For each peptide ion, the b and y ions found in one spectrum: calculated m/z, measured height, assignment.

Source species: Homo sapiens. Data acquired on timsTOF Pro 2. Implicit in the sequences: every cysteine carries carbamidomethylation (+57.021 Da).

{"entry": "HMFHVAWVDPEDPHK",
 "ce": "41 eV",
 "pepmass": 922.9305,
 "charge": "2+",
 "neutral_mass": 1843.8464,
 "masses": [416.175, 496.251, 553.234, 625.294, 652.302, 722.347, 723.340, 837.374, 909.419, 1123.514, 1193.559],
 "heights": [0.745, 0.941, 1.000, 0.788, 0.621, 0.788, 0.671, 0.511, 0.562, 0.613, 0.978],
 "assignment": ["b3+", "y4+", "b4+", "y5+", "b5+", "y6+", "b6+", "y7+", "b7+", "b9+", "y10+"]}

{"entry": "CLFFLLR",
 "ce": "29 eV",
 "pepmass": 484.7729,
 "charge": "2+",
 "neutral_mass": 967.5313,
 "masses": [274.122, 401.287, 421.190, 548.355, 695.424, 808.508],
 "heights": [0.215, 0.360, 0.502, 0.514, 1.000, 0.822],
 "assignment": ["b2+", "y3+", "b3+", "y4+", "y5+", "y6+"]}

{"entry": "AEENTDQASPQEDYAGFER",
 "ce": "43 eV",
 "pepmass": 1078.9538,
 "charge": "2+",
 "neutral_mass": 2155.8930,
 "masses": [444.173, 451.230, 508.251, 579.289, 660.247, 742.352, 788.306, 857.379, 859.343, 946.375, 986.421, 1211.533, 1298.565, 1300.529, 1369.602],
 "heights": [1.000, 0.509, 0.982, 0.234, 0.743, 0.515, 0.971, 0.585, 0.631, 0.795, 0.515, 0.848, 0.579, 0.310, 0.491],
 "assignment": ["b4+", "y3+", "y4+", "y5+", "b6+", "y6+", "b7+", "y7+", "b8+", "b9+", "y8+", "y10+", "y11+", "b12+", "y12+"]}

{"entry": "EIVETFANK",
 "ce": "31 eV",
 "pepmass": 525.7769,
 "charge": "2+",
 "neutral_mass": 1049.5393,
 "masses": [243.134, 261.156, 332.193, 342.202, 471.245, 479.261, 580.309, 709.352, 790.398, 808.420, 904.441],
 "heights": [0.383, 0.412, 0.224, 0.265, 0.304, 0.422, 0.387, 0.774, 0.023, 1.000, 0.237],
 "assignment": ["b2+", "y2+", "y3+", "b3+", "b4+", "y4+", "y5+", "y6+", "b7+", "y7+", "b8+"]}

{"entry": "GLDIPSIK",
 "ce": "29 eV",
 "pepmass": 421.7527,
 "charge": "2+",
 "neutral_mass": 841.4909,
 "masses": [260.197, 286.140, 347.229, 444.282, 557.366, 672.393, 696.393],
 "heights": [0.075, 0.221, 0.068, 1.000, 0.345, 0.492, 0.023],
 "assignment": ["y2+", "b3+", "y3+", "y4+", "y5+", "y6+", "b7+"]}

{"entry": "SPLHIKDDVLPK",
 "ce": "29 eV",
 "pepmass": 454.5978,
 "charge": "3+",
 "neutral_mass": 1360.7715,
 "masses": [244.166, 298.176, 357.250, 396.224, 407.737, 435.235, 453.738, 456.318, 464.279, 503.272, 532.809, 548.319, 559.814, 571.345, 589.351, 637.877, 676.414, 686.372, 791.441, 814.467, 906.468, 927.551, 1005.536],
 "heights": [1.000, 0.338, 0.240, 0.298, 0.511, 0.840, 0.692, 0.563, 0.625, 0.603, 0.369, 0.378, 0.471, 0.261, 0.575, 0.458, 0.452, 0.504, 0.277, 0.908, 0.403, 0.237, 0.252],
 "assignment": ["y2+", "b3+", "y3+", "b7++", "y7++", "b4+", "b8++", "y4+", "y8++", "b9++", "y9++", "b5+", "b10++", "y5+", "y10++", "y11++", "b6+", "y6+", "b7+", "y7+", "b8+", "y8+", "b9+"]}

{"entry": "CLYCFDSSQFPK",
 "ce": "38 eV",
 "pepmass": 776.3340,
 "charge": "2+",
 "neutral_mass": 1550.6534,
 "masses": [244.166, 274.122, 391.234, 437.185, 597.216, 693.357, 744.284, 808.384, 859.311, 955.452, 1115.483, 1161.434, 1278.546],
 "heights": [0.575, 1.000, 0.371, 0.483, 0.390, 0.390, 0.247, 0.266, 0.448, 0.375, 0.371, 0.282, 0.297],
 "assignment": ["y2+", "b2+", "y3+", "b3+", "b4+", "y6+", "b5+", "y7+", "b6+", "y8+", "y9+", "b9+", "y10+"]}

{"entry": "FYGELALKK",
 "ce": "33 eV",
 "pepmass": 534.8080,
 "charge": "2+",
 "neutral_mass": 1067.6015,
 "masses": [275.208, 311.139, 368.160, 388.292, 459.329, 497.203, 572.413, 681.324, 701.456, 758.477, 921.540],
 "heights": [0.739, 0.191, 0.940, 0.879, 0.724, 0.693, 0.427, 0.281, 1.000, 0.613, 0.668],
 "assignment": ["y2+", "b2+", "b3+", "y3+", "y4+", "b4+", "y5+", "b6+", "y6+", "y7+", "y8+"]}

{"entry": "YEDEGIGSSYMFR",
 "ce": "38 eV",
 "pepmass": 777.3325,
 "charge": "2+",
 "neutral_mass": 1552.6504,
 "masses": [293.113, 322.187, 408.140, 453.228, 537.183, 594.204, 616.291, 703.323, 707.288, 764.310, 790.355, 847.377, 851.342, 938.374, 960.461, 1017.482, 1146.525, 1232.478, 1261.552],
 "heights": [0.843, 0.438, 1.000, 0.558, 0.599, 0.543, 0.494, 0.378, 0.678, 0.341, 0.457, 0.704, 0.127, 0.229, 0.494, 0.412, 0.300, 0.337, 0.157],
 "assignment": ["b2+", "y2+", "b3+", "y3+", "b4+", "b5+", "y4+", "y5+", "b6+", "b7+", "y6+", "y7+", "b8+", "b9+", "y8+", "y9+", "y10+", "b11+", "y11+"]}

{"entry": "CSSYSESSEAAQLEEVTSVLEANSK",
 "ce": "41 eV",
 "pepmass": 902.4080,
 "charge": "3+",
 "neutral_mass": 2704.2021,
 "masses": [419.225, 498.165, 548.267, 588.809, 661.352, 760.420, 801.272, 847.452, 948.500, 1017.347, 1047.568, 1176.611, 1287.479],
 "heights": [0.813, 0.556, 0.651, 0.657, 0.359, 0.833, 0.682, 0.525, 1.000, 0.939, 0.237, 0.535, 0.565],
 "assignment": ["y4+", "b4+", "y5+", "y11++", "y6+", "y7+", "b7+", "y8+", "y9+", "b9+", "y10+", "y11+", "b12+"]}

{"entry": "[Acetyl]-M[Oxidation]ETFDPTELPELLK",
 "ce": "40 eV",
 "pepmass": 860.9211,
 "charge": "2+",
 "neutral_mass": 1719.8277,
 "masses": [319.096, 420.144, 567.212, 599.376, 682.239, 712.460, 841.503, 880.339, 942.551, 1039.603, 1154.630, 1301.699, 1402.746, 1531.789],
 "heights": [0.906, 0.959, 0.747, 0.676, 0.818, 0.688, 0.653, 1.000, 0.618, 0.876, 0.830, 0.500, 0.288, 0.365],
 "assignment": ["b2+", "b3+", "b4+", "y5+", "b5+", "y6+", "y7+", "b7+", "y8+", "y9+", "y10+", "y11+", "y12+", "y13+"]}

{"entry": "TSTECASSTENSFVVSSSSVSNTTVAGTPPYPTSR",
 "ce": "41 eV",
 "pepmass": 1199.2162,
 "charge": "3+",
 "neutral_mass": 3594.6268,
 "masses": [262.151, 460.251, 650.245, 720.367, 731.370, 817.420, 918.468, 954.969, 975.489, 998.485, 1145.595, 1255.474],
 "heights": [0.561, 0.640, 0.369, 0.463, 1.000, 0.944, 0.224, 0.477, 0.248, 0.584, 0.234, 0.538],
 "assignment": ["y2+", "y4+", "b6+", "y6+", "y14++", "y7+", "y8+", "y19++", "y9+", "y20++", "y11+", "b12+"]}